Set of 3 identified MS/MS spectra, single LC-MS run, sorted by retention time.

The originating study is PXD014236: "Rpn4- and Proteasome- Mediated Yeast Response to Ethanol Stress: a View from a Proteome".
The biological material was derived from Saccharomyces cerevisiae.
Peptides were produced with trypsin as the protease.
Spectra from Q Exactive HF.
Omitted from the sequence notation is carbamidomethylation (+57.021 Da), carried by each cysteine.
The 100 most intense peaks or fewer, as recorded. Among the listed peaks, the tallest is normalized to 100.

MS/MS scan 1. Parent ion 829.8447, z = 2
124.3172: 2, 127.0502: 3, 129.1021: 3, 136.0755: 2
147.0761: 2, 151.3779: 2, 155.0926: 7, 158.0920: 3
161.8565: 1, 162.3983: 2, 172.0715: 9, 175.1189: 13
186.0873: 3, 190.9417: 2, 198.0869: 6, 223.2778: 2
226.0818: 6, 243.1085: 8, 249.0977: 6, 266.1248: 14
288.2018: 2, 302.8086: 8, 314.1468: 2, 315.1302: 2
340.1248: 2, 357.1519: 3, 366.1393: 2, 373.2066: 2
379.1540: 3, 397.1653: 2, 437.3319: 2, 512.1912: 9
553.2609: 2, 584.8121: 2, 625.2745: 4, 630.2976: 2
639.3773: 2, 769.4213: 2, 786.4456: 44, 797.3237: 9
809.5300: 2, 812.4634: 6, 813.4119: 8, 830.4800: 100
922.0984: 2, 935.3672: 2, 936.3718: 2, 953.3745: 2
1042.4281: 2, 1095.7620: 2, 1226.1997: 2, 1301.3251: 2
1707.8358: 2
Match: HQMDLGDSSANGNANGA
ID confidence: 0.90
Lower-ranked matches: none in contention
Theoretical neutral mass: 1657.6751 Da
Protein's organism: Saccharomyces cerevisiae
What each peak is:
147.0761  y2
243.1085  y3-H2O
249.0977  b2-NH3
266.1248  b2
314.1468  y4-H2O
315.1302  y4-NH3
357.1519  internal-ANGN
379.1540  b3-H2O
397.1653  b3
512.1912  b4
625.2745  b5
797.3237  b7
953.3745  b9-H2O
1042.4281  b10

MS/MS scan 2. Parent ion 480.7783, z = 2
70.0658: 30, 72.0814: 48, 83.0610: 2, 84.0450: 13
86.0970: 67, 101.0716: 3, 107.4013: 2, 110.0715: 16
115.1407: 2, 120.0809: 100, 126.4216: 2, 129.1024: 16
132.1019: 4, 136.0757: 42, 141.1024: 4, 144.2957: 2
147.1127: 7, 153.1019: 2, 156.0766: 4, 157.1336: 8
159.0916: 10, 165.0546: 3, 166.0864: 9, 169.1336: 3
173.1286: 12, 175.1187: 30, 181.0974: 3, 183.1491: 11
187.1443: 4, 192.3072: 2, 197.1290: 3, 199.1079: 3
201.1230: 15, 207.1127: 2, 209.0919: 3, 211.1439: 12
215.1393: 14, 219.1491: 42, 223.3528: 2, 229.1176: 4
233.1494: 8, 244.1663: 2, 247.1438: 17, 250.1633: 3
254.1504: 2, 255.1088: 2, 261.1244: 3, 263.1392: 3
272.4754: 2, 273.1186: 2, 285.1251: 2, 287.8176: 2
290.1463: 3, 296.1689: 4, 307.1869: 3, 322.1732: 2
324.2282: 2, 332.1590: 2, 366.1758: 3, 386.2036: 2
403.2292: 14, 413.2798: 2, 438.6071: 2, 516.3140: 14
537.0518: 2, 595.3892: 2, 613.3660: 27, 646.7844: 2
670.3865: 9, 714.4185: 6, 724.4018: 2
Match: VFTPLLDR
ID confidence: 0.99
Lower-ranked matches: none in contention
Theoretical neutral mass: 959.5440 Da
Protein's organism: Saccharomyces cerevisiae
What each peak is:
70.0658  immonium P
72.0814  immonium V
86.0970  immonium L/I
120.0809  immonium F
175.1187  y1
181.0974  internal-TP-H2O
183.1491  internal-PL-CO
199.1079  internal-TP
201.1230  internal-LD-CO
211.1439  internal-PL
219.1491  a2
229.1176  internal-LD
247.1438  b2
273.1186  y2-NH3
290.1463  y2
307.1869  y5^2+
324.2282  internal-PLL
386.2036  y3-NH3
403.2292  y3
516.3140  y4
613.3660  y5
714.4185  y6

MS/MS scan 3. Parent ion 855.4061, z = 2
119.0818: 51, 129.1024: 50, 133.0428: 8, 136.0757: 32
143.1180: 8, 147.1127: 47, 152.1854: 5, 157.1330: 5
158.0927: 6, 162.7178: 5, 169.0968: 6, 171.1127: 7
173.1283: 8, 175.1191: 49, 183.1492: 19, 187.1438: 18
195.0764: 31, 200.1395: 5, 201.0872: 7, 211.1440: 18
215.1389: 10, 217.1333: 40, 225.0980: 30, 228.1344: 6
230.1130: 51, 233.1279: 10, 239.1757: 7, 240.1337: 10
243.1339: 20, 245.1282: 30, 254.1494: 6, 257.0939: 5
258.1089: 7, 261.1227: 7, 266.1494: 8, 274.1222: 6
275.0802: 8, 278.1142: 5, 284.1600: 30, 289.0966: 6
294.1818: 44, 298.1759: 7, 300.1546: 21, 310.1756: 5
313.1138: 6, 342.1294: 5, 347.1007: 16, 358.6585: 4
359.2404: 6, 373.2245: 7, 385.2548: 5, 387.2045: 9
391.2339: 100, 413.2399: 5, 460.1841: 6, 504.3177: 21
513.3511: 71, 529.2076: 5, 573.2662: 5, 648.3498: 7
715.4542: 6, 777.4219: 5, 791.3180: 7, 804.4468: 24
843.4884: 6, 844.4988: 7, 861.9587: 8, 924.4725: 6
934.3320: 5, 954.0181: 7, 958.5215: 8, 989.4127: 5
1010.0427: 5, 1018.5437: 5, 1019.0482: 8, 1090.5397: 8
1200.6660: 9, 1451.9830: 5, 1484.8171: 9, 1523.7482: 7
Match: TQENCGELCLLPFK isolated at M+1
ID confidence: 0.85
Lower-ranked matches: anything else (confidence 0.15)
Theoretical neutral mass: 1707.7960 Da
Protein's organism: Saccharomyces cerevisiae
What each peak is:
129.1024  y1-H2O
133.0428  immonium C(cam)
147.1127  y1
230.1130  b2
294.1818  y2
300.1546  internal-GEL
342.1294  b3-NH3
347.1007  internal-CGE
373.2245  y3-H2O
387.2045  internal-LCL
391.2339  y3
460.1841  internal-CGEL
504.3177  y4